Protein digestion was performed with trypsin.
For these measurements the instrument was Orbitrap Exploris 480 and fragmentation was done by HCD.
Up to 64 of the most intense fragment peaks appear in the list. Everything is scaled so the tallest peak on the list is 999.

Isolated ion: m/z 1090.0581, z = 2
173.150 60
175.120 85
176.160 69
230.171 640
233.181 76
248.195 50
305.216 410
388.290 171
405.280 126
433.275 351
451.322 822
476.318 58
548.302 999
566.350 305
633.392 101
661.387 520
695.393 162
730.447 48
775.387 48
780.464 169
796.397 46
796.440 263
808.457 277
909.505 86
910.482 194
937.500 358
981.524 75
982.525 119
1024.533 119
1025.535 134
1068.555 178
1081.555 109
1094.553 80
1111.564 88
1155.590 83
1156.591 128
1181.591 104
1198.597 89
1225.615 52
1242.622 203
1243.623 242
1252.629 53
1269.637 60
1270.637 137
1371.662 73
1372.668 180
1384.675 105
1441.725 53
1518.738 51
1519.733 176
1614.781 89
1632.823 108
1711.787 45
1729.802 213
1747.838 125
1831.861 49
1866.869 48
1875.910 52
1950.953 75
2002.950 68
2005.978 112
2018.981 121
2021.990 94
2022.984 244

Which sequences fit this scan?
[+304.2071]-QDLFESSSANTEDK[+304.2071] (prob. 0.99)

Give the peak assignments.
305.216 -> tag ion, 405.280 -> a1, 433.275 -> b1, 451.322 -> y1, 548.302 -> b2, 566.350 -> y2, 633.392 -> a3, 661.387 -> b3, 695.393 -> y3, 780.464 -> a4, 796.440 -> y4, 808.457 -> b4, 909.505 -> a5, 910.482 -> y5, 937.500 -> b5, 981.524 -> y6, 1024.533 -> b6, 1025.535 -> b6+i, 1068.555 -> y7, 1081.555 -> precursor-17(2+), 1111.564 -> b7, 1155.590 -> y8, 1198.597 -> b8, 1242.622 -> y9, 1243.623 -> y9+i, 1269.637 -> b9, 1371.662 -> y10, 1518.738 -> y11, 1614.781 -> y12-17

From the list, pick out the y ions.
y1, y2, y3, y4, y5, y6, y7, y8, y9, y10 and y11.

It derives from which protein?
Serine/threonine-protein phosphatase 6 regulatory subunit 3 (Ppp6r3, Q922D4), residues 630 to 643.

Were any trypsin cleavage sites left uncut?
Count: 0.

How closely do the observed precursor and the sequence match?
The theoretical m/z is 1090.0542, which gives an error of +3.6 ppm.